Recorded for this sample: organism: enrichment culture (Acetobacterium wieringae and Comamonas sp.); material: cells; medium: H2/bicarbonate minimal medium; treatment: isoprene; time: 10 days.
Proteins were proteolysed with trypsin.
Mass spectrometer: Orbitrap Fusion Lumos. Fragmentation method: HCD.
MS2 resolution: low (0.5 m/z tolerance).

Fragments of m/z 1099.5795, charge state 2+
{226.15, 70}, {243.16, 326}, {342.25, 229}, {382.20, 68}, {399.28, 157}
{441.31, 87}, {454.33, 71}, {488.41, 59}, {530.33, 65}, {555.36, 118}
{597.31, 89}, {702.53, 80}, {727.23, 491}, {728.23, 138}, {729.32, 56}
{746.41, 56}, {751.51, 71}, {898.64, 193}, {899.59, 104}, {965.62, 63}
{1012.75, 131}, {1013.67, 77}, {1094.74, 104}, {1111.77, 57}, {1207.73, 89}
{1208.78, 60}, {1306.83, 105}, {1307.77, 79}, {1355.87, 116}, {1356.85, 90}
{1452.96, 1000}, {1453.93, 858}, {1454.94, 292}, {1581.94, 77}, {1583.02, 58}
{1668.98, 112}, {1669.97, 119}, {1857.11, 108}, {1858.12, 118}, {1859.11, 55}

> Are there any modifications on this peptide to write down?
Nope.

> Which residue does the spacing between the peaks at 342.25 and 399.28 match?
For a gap of 57.03, the match is glycine (G), with residue mass 57.02.

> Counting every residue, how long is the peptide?
Residue count: 20.

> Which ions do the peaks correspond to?
226.15 → b2-NH3
243.16 → b2
342.25 → b3
382.20 → b4-NH3
399.28 → b4
488.41 → y4
530.33 → b5
702.53 → y6
727.23 → y13 2+
746.41 → b7
898.64 → y8
899.59 → y8 13C
1012.75 → y9
1013.67 → y9 13C
1094.74 → y10-NH3
1111.77 → y10
1355.87 → y12
1356.85 → y12 13C
1452.96 → y13
1453.93 → y13 13C
1581.94 → y14
1583.02 → y14 13C
1668.98 → y15
1669.97 → y15 13C
1857.11 → y17
1858.12 → y17 13C

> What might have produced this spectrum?
NQVGMSEPPFVNPVTIELVK
Estimated confidence: almost certain

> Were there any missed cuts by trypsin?
Zero.